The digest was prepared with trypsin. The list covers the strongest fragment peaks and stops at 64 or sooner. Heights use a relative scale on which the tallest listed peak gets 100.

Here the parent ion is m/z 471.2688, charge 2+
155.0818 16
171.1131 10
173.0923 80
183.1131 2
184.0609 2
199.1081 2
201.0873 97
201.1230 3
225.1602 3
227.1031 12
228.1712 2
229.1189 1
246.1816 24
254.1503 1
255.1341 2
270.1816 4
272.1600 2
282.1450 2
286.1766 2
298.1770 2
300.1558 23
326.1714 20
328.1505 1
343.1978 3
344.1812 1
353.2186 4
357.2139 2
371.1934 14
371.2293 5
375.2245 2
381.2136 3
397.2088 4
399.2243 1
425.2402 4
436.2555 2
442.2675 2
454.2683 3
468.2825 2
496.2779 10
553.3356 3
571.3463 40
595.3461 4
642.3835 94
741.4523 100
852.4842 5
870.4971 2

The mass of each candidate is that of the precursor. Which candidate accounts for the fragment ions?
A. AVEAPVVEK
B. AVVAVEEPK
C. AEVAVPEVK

Answer: C
Looking at matched b and y ions, we get 8 for A, 3 for B and 11 for C.

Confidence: 99%
Identified fragments: 171.1131 -> internal VA | 173.0923 -> a2 | 199.1081 -> internal PE-CO | 201.0873 -> b2 | 201.1230 -> internal EV-CO | 227.1031 -> internal PE | 228.1712 -> y2-H2O | 229.1189 -> internal EV | 246.1816 -> y2 | 270.1816 -> internal VAV | 272.1600 -> a3 | 282.1450 -> b3-H2O | 286.1766 -> y5²⁺ | 300.1558 -> b3 | 326.1714 -> internal VPE | 343.1978 -> a4 | 357.2139 -> y3-H2O | 371.1934 -> b4 | 371.2293 -> y7²⁺ | 375.2245 -> y3 | 397.2088 -> internal AVPE | 399.2243 -> internal EVAV | 425.2402 -> internal VPEV | 454.2683 -> y4-H2O | 553.3356 -> y5-H2O | 571.3463 -> y5 | 642.3835 -> y6 | 741.4523 -> y7 | 852.4842 -> y8-H2O | 870.4971 -> y8